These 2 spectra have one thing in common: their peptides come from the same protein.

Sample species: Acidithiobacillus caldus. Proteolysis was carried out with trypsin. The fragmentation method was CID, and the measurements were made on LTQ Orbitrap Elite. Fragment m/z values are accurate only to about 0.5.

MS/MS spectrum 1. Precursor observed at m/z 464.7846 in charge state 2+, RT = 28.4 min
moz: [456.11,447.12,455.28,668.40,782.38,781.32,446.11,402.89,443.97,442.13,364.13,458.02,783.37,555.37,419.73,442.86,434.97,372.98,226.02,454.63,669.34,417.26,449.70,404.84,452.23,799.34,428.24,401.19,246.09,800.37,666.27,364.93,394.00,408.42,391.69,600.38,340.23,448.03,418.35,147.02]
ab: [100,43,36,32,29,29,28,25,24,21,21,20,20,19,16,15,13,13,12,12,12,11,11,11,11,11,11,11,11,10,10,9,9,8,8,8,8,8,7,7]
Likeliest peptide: ARDVLLNK
Reliability: 0.95
Could also be: n/a
Marked peaks: 147.02 = y1+; 442.13 = b4+; 555.37 = b5+; 668.40 = b6+; 782.38 = b7+; 456.11 = precursor-H2O++; 669.34 = b6+ M+1

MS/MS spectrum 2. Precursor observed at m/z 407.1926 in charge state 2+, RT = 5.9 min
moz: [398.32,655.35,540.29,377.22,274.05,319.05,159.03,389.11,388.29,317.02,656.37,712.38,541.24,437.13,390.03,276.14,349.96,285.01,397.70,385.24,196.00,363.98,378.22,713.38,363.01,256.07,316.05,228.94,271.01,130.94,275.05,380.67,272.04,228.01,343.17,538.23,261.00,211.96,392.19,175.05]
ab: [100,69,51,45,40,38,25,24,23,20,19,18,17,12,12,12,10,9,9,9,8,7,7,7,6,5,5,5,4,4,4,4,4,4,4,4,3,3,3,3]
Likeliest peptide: TGDYTTR
Reliability: 0.99
Could also be: n/a
Marked peaks: 175.05 = y1+; 276.14 = y2+; 377.22 = y3+; 540.29 = y4+; 655.35 = y5+; 712.38 = y6+; 159.03 = b2+; 274.05 = b3+; 437.13 = b4+; 538.23 = b5+; 256.07 = b3-H2O+; 398.32 = precursor-H2O++; 378.22 = y3+ M+1; 541.24 = y4+ M+1; 656.37 = y5+ M+1; 713.38 = y6+ M+1

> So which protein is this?
Transcription termination/antitermination protein NusA (nusA, A0A1E7YJS0).

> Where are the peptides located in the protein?
TGDYTTR (53-59), ARDVLLNK (412-419).

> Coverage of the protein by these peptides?
Out of 493 residues, 15; that is 3%.